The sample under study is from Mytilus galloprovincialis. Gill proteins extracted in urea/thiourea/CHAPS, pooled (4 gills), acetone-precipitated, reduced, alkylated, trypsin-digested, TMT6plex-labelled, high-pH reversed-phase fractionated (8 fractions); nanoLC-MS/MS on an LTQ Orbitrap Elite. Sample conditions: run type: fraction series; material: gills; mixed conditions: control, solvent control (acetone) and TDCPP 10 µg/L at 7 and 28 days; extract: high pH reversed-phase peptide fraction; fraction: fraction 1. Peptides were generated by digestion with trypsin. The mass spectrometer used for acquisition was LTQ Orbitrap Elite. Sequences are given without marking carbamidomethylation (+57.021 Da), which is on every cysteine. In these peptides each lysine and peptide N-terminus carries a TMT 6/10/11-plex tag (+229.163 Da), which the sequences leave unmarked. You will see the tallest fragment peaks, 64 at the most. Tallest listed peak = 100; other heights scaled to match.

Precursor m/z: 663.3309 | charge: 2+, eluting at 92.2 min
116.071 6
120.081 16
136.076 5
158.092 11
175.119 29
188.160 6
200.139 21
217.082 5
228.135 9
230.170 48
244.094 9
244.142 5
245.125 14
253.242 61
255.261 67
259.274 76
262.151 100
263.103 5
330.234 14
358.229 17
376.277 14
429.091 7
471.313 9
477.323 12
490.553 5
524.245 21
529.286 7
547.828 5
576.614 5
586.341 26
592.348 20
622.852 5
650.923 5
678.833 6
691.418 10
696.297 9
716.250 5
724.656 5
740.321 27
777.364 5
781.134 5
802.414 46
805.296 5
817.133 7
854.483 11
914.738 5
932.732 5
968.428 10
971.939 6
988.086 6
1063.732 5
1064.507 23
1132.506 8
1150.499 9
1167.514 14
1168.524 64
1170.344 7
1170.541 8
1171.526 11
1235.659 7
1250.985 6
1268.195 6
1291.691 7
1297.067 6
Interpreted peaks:
  175.119 y1
  262.151 y2
  524.245 y4
  740.321 y6
  968.428 y8
  358.229 b1
  471.313 b2
  586.341 b3
  802.414 b5
  1064.507 b7
  158.092 y1-NH3
  244.142 y2-H2O
  245.125 y2-NH3
  330.234 a1
  120.081 Imm-F
  230.170 cleaved tag
Candidates: {"QLDTDFDSR": "firm, 99%"}
Modifications: only the fixed ones
Molecular formula: C53[13C]4H89N14[15N]O21
Cleavages seen: 6 of 8
From protein: Calponin-homology (CH) domain-containing protein (MGAL_10B064526, A0A8B6E5J1)
Organism: Mytilus galloprovincialis
Order not shown by the fragments: T4-D5, F6-D7